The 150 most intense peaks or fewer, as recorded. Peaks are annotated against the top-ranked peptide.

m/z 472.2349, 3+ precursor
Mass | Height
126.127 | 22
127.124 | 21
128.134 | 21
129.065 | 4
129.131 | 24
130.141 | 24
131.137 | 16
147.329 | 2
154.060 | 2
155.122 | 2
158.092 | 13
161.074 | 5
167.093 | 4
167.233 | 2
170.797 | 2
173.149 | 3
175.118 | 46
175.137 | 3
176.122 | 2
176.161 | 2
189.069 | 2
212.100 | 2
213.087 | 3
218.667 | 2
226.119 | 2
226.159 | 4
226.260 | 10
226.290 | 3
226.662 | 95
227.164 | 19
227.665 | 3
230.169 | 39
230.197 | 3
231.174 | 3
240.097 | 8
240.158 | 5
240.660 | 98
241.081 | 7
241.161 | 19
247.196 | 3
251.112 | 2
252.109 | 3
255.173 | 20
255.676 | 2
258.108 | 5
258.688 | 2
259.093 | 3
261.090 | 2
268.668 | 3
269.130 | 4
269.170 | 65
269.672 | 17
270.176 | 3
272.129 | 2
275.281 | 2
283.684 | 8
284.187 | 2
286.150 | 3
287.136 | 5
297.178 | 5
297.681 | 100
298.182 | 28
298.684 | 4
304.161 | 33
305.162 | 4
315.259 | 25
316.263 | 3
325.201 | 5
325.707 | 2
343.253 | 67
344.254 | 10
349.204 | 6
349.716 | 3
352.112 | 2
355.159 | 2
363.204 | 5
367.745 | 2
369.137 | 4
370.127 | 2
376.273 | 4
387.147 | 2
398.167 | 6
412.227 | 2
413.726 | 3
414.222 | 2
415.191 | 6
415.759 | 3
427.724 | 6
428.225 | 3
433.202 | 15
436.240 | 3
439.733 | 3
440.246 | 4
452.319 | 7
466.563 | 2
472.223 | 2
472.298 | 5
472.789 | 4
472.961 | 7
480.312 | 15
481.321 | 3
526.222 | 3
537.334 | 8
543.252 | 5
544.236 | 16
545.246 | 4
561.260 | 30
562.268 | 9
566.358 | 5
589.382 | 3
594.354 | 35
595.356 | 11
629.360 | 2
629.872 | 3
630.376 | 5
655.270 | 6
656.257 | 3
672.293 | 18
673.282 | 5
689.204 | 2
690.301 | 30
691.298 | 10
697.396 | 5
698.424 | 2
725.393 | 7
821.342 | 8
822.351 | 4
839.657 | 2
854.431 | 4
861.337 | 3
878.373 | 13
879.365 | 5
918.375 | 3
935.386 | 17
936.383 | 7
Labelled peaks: 175.118 y1+, 304.161 y2+, 433.202 y3+, 561.260 y4+, 690.301 y5+, 821.342 y6+, 935.386 y8+, 343.253 b1+, 480.312 b2+, 240.660 b2++, 537.334 b3+, 269.170 b3++, 594.354 b4+, 297.681 b4++, 725.393 b5+, 363.204 b5++, 854.431 b6+, 427.724 b6++, 158.092 y1-NH3+, 286.150 y2-H2O+, 287.136 y2-NH3+, 415.191 y3-H2O+, 543.252 y4-H2O+, 544.236 y4-NH3+, 272.129 y4-H2O++, 672.293 y5-H2O+, 673.282 y5-NH3+, 861.337 y7-NH3+, 315.259 a1+, 452.319 a2+, 566.358 a4+, 697.396 a5+, 466.563 precursor-NH3+++, 161.074 internal GM-CO, 189.069 internal GM, 240.097 internal EQ-H2O, 241.081 internal EE-H2O, 252.109 internal HGG, 258.108 internal EQ, 259.093 internal EE, 261.090 internal ME, 369.137 internal EQE-H2O, 387.147 internal EQE, 230.169 tag ion, 126.127 tag reporter, 127.124 tag reporter, 128.134 tag reporter, 129.131 tag reporter, 130.141 tag reporter, 131.137 tag reporter, 176.122 y1+ isotope, 231.174 tag ion isotope, 241.161 b2++ isotope, 269.672 b3++ isotope, 270.176 b3++ 2nd isotope, 298.182 b4++ isotope, 298.684 b4++ 2nd isotope, 305.162 y2+ isotope, 316.263 a1+ isotope, 344.254 b1+ isotope, 428.225 b6++ isotope, 562.268 y4+ isotope, 595.356 b4+ isotope, 691.298 y5+ isotope, 822.351 y6+ isotope, 936.383 y8+ isotope
Call: (+229.16)-LHGGMEQEER
Match probability: 99%
Alternatives: none found
Modifications: a TMT 6/10/11-plex tag on the N-terminus; Calculated mass: 1413.6874 Da; Mass error: -3.2 ppm; Backbone bonds with an ion: 9 of 9; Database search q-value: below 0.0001; Source protein: ATP-dependent DNA helicase DDX31 (DDX31, Q9H8H2); Protein positions: 558-567; Organism: Homo sapiens; Order taken from the database: none

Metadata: Sample species: Homo sapiens. The sample: strain: SaOS-2; material: osteosarcoma cells; tmt mix: MST4 overexpression and empty vector control, three replicates each. Digestion: trypsin. Run on Orbitrap Fusion, fragmented with HCD.